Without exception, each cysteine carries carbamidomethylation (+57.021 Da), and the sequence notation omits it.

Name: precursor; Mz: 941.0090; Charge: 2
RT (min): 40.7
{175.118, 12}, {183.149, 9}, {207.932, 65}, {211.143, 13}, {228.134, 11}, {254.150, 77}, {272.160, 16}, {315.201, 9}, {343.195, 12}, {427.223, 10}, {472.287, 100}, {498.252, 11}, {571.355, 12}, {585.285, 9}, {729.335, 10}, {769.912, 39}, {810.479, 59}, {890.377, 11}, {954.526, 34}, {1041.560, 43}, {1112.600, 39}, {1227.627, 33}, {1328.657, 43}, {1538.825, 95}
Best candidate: ATVAPLTDASGSPAAVPTVR (99%)
Modified residues: none
Precursor error: +1.7 ppm
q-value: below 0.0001
From protein: DNA recombination protein RmuC (RAM_41375, A0A9R0P5R3)
Species: Amycolatopsis mediterranei
Neutral mass: 1880.003 Da
Order taken from the database: A1-V3, P5-L6, G11-S12, P13-A15, P17-V19
Annotation:
175.118 y1
472.287 y4
571.355 y5
810.479 y8
954.526 y10
1041.560 y11
1112.600 y12
1227.627 y13
1328.657 y14
1538.825 y16
769.912 y16 2+
272.160 b3
343.195 b4
254.150 b3-H2O
315.201 a4
183.149 PL-CO internal
211.143 PL internal
498.252 PLTDA internal
585.285 PLTDAS internal

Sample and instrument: The origin of the sample is Amycolatopsis mediterranei S699. Proteolysis was carried out with trypsin. The peptides were measured on Q Exactive.